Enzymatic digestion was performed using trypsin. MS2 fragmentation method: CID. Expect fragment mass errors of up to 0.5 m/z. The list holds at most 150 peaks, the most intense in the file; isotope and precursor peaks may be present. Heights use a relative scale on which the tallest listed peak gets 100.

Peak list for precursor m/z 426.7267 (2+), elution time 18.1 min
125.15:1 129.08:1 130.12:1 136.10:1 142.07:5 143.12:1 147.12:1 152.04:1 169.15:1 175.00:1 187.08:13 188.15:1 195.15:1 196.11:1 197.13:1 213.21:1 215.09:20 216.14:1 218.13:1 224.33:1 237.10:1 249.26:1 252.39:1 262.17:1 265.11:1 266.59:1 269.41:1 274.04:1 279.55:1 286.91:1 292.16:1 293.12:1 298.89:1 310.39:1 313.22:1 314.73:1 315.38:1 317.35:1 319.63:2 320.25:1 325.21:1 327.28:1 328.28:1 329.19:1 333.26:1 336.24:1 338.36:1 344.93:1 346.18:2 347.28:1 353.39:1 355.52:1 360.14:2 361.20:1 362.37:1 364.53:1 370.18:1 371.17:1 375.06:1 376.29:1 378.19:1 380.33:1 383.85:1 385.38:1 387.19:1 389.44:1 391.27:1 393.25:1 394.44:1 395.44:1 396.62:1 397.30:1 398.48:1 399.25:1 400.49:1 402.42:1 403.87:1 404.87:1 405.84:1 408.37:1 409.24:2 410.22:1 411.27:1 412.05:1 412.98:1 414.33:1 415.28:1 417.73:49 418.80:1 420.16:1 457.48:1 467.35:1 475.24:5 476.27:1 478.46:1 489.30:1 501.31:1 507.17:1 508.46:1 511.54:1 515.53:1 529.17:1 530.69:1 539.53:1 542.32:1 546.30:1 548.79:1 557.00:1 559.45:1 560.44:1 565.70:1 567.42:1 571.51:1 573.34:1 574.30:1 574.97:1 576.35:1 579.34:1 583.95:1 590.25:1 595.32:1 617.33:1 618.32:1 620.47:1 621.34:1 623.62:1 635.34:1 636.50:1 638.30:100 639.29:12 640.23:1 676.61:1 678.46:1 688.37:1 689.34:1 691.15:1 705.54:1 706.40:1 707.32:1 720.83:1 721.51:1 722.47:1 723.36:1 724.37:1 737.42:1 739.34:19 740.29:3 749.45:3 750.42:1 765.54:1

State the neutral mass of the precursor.
In daltons, 851.439, from (m/z − 1.00728) × 2.

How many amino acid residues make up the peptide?
It has 7 residues.

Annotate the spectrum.
y4 475.24 | y5 +Y 638.30 | y5++ 319.63 | y6 +T 739.34 | b2 +IT 215.09 | b3-H2O 360.14 | a2 187.08 | parent-H2O++ 417.73 | b3-H2O isotope 361.20 | y4 isotope 476.27 | y5 isotope 639.29 | y6 isotope 740.29

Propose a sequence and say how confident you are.
ITYEQAK [99%]